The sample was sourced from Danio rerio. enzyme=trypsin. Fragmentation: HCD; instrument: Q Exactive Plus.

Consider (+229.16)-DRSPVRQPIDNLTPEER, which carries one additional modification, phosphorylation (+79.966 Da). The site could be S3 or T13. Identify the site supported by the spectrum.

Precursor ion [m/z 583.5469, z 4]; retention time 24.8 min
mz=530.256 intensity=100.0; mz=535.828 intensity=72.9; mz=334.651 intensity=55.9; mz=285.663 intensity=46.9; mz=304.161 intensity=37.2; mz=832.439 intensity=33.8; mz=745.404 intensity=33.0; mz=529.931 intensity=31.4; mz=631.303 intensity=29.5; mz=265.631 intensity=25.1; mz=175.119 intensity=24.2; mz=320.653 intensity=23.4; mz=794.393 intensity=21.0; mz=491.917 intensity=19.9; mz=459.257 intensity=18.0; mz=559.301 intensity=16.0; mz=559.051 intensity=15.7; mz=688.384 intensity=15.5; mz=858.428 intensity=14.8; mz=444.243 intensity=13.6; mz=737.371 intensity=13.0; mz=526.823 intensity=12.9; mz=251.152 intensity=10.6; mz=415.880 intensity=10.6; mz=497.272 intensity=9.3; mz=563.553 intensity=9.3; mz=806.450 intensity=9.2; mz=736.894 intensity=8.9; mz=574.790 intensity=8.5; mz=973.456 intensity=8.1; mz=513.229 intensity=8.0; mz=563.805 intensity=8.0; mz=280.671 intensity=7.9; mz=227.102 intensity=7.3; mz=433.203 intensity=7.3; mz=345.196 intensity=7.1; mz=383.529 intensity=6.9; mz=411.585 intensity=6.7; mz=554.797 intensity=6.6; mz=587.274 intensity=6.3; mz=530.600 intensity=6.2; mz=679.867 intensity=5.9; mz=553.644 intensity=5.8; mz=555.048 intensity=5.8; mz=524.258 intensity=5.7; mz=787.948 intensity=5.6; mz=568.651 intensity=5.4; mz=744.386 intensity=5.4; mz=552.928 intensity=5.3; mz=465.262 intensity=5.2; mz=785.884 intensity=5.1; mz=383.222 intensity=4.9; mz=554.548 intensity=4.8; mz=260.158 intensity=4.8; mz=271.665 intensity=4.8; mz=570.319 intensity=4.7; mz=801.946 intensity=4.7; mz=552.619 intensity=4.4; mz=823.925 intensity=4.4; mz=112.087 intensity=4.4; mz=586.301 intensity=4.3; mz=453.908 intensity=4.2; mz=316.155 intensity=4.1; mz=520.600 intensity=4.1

Ion(s) b(3)++ at 334.651, b(11)+++ at 529.931 and y(14)++ at 832.439: match for S3, no match for T13. (+229.16)-DRS(+79.97)PVRQPIDNLTPEER, with S3 as the site.

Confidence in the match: confident, 99%
Peak assignments: 112.087: immonium R-NH3; 175.119: y(1)+; 227.102: int(PE); 251.152: b(2)++; 265.631: y(4)++; 285.663: b(3)-H3PO4++; 304.161: y(2)+; 316.155: y(5)++; 334.651: b(3)++; 345.196: b(1)+; 383.529: b(7)+++; 415.880: b(8)+++; 433.203: y(3)+; 491.917: b(10)+++; 513.229: y(4)-NH3+; 529.931: b(11)+++; 530.256: y(4)+; 559.051: prec-H3PO4++++; 559.301: prec-H3PO4++++ isotope; 570.319: b(3)-H3PO4+; 574.790: b(7)++; 631.303: y(5)+; 688.384: b(10)-H3PO4++; 737.371: b(10)++; 744.386: y(6)+; 745.404: b(11)-H3PO4++; 785.884: b(11)-NH3++; 794.393: b(11)++; 801.946: b(12)-H3PO4++; 823.925: y(14)-NH3++; 832.439: y(14)++; 858.428: y(7)+; 973.456: y(8)+